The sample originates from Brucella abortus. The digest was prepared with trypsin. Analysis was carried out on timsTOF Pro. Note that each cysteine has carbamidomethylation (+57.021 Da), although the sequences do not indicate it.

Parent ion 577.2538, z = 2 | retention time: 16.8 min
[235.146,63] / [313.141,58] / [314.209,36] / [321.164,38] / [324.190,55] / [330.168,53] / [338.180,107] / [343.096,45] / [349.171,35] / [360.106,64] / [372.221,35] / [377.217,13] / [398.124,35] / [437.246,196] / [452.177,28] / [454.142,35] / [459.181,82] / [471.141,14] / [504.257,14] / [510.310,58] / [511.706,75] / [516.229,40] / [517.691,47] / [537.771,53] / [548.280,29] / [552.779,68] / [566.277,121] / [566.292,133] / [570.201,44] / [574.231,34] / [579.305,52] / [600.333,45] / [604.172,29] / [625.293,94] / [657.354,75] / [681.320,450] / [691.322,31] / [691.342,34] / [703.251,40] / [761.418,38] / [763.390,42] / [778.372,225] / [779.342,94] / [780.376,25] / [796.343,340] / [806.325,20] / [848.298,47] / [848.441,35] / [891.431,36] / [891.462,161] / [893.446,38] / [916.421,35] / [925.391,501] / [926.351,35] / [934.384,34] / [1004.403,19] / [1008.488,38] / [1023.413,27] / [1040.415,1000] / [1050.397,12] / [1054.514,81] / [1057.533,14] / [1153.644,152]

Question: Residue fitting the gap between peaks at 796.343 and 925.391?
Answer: A difference of 129.048 is observed; it matches glutamate (E), residue mass 129.043.

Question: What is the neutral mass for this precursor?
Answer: Result 1152.493 Da; calc: (m/z − 1.00728) × 2.

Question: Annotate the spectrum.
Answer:
338.180,y2 +YR
437.246,y3 +V
566.292,y4 +E
681.320,y5 +D
796.343,y6 +D
925.391,y7 +E
1040.415,y8 +D
548.280,y4-H2O
511.706,y8-H2O^2
570.201,b5-H2O
330.168,a3

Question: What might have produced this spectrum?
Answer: IDEDDEVYR
How sure: 0.99